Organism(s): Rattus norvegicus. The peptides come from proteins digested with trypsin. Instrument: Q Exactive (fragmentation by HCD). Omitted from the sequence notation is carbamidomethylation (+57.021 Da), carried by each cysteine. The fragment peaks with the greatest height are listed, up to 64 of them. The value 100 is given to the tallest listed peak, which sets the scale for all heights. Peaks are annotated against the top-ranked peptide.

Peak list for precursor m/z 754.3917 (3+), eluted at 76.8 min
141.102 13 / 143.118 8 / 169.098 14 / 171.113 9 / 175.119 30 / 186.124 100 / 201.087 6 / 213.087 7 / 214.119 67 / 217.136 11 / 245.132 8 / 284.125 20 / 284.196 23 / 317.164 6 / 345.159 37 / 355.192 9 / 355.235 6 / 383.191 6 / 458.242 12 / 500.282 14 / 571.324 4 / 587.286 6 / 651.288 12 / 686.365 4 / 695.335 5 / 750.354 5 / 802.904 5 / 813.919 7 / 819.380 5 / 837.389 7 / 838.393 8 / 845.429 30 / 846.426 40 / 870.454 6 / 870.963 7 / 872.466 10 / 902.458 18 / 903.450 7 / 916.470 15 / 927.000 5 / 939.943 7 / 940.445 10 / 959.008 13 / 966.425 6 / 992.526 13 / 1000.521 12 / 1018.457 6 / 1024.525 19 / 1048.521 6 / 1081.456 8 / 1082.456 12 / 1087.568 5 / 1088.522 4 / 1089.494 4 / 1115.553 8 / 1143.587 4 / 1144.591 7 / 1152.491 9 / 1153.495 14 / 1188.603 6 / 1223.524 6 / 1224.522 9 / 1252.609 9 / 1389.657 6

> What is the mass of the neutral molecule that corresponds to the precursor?
Neutral mass: 2260.153 Da; formula: (m/z − 1.00728) × 3.

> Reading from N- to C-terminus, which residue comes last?
The residue is arginine (R).

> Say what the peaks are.
- y1+ +R, 175.119
- y4+ +PLD, 500.282
- y7+ +PM(ox)K, 872.466
- y8+ +Q, 1000.521
- y9+ +D, 1115.553
- y10+ +H, 1252.609
- y11+ +H, 1389.657
- y11++, 695.335
- y15++, 902.458
- y16++ +L, 959.008
- y17++ +M, 1024.525
- b2+ +NV, 214.119
- b3+ +M, 345.159
- b4+ +L, 458.242
- b5+ +L, 571.324
- y16-CH4SO++, 927.000
- b9-NH3+, 992.526
- a2+, 186.124
- a3+, 317.164
- int ML-CO, 217.136
- int ML, 245.132

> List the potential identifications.
NVMLLSTIHHDQPM(ox)KPLDR (very strong)
Probable co-eluting peptide: GILAADESVGTM(ox)GNR (2+), giving b2+ 171.113, b3+ 284.196, b4+ 355.235, y6+ 651.288, y7+ 750.354, y8+ 837.389, y9+ 966.425, y10+ 1081.456, y11+ 1152.491, y12+ 1223.524